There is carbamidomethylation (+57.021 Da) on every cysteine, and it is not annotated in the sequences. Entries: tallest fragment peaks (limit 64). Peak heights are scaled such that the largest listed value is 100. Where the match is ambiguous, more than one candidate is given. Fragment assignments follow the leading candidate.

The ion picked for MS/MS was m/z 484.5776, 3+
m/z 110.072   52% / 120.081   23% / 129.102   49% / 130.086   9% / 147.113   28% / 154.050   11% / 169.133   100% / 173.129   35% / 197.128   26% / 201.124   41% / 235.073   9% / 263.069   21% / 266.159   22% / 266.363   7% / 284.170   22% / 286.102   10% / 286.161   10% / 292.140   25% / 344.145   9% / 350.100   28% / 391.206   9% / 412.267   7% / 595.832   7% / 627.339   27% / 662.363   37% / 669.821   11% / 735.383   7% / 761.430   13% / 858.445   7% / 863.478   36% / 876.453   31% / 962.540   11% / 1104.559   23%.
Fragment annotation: y1 +K (147.113); y2 +H (284.170); y3 +K (412.267); y5 +SY (662.363); y6 +V (761.430); y7 +D (876.453); y9 +DI (1104.559); y11(2+) +SM[+15.9949] (669.821); b2 +LS (201.124); y1-18 (129.102); y1-17 (130.086); y2-18 (266.159); y7-18 (858.445); a2 (173.129); internal-SM[+15.9949] (235.073); internal-M[+15.9949]D (263.069); internal-DID (344.145); internal-SM[+15.9949]D (350.100); imm(H) (110.072)
Rank 1: LSM[+15.9949]DIDVSYKHK
Est. probability: 99%
Alternatives: n/a
PTMs: oxidation on M3; Calculated mass: 1450.7126 Da; Precursor error: -1.1 ppm; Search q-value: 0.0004; Source protein: Complement C5 (C5, P01031); Location: 1309-1320; Observed mass: 1450.711 Da; Order taken from the database: D4-I5, S8-Y9

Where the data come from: Taxon: Homo sapiens. Conditions of this sample: material: depleted plasma; treatment: adalimumab; clinical group: axial spondyloarthritis, responder. Digestion protease: trypsin. Data were collected on Q Exactive HF.